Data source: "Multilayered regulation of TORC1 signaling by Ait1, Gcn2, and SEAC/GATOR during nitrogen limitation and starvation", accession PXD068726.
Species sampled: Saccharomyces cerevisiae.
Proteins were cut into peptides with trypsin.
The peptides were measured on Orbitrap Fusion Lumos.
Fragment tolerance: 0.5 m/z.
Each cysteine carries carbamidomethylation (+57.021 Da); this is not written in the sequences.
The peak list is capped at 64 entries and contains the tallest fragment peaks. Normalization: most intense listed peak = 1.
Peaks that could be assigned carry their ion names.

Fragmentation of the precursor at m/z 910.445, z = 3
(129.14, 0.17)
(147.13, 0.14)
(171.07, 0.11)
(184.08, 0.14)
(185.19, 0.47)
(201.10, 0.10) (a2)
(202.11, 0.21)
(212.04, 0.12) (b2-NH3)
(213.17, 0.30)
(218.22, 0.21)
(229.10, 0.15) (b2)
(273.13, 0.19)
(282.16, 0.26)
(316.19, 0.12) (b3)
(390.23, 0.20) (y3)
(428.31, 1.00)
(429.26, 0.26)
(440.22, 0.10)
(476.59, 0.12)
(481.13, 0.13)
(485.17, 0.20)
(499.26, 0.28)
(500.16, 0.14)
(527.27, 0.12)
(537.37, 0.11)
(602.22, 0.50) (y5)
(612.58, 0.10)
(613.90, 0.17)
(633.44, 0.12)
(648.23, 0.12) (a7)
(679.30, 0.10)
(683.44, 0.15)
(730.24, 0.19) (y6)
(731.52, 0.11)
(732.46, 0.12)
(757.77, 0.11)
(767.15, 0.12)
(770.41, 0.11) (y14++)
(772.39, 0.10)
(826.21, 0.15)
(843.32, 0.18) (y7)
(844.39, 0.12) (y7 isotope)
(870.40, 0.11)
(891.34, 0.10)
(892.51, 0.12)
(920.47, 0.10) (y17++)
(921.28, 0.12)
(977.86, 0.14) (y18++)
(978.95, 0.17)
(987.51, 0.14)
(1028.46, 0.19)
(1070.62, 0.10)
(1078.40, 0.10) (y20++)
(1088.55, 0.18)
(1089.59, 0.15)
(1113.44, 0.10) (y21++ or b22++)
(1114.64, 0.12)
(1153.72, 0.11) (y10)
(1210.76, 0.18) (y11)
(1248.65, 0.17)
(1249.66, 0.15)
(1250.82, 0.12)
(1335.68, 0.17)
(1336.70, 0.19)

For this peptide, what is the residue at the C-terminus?
R, that is, arginine.

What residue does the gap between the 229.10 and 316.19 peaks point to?
Gap of 87.09 observed, consistent with residue mass 87.03 for serine (S).

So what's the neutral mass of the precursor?
2728.313 Da, i.e. (m/z − 1.00728) × 3.

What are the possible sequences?
#1 NNSTSATVDGDELSQGPNVLKPDSQR [firm]

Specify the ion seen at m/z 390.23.
The identity of the m/z 390.23 peak is y3: the last 3 residues (SQR), charge 1+.

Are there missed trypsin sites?
Missed sites: 0.

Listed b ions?
b2 and b3.